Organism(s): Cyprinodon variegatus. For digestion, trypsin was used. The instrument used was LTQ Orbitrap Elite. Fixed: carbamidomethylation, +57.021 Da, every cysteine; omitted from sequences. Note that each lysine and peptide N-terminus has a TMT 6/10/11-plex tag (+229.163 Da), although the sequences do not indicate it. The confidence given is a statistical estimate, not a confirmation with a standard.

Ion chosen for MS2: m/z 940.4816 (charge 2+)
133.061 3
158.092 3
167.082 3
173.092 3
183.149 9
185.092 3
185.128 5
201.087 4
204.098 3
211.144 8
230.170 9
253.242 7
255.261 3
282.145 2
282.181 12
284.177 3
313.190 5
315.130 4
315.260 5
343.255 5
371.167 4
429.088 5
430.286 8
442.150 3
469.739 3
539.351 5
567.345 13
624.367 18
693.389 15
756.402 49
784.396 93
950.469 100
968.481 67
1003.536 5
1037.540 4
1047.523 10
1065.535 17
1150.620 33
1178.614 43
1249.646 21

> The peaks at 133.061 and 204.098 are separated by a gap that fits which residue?
gap=71.037; residue=alanine (A); residue mass=71.037

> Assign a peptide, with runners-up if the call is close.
{"ISHGCPSPLAIAENAN": "99%"}

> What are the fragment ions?
133.06: y1; 167.08: int. PS-H2O; 173.09: int. AE-CO; 183.15: int. PL-CO; 185.09: int. PS; 185.13: int. LA; 201.09: int. AE; 204.10: y2; 211.14: int. PL; 230.17: intact tag; 282.15: int. PSP; 282.18: int. PLA; 315.13: int. AEN; 315.26: a1; 343.26: b1; 430.29: b2; 442.15: int. SHGC; 539.35: a3; 567.35: b3; 624.37: b4; 756.40: a5; 784.40: b5; 950.47: b7-H2O; 968.48: b7; 1037.54: a8; 1047.52: b8-H2O; 1065.54: b8; 1150.62: a9; 1178.61: b9; 1249.65: b10

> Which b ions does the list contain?
b1, b2, b3, b4, b5, b7, b8, b9 and b10.

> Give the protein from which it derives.
Fructose-bisphosphate aldolase (A0A3Q2EIU3), residues 154 to 169 (not unique: other genes encoding it, 1).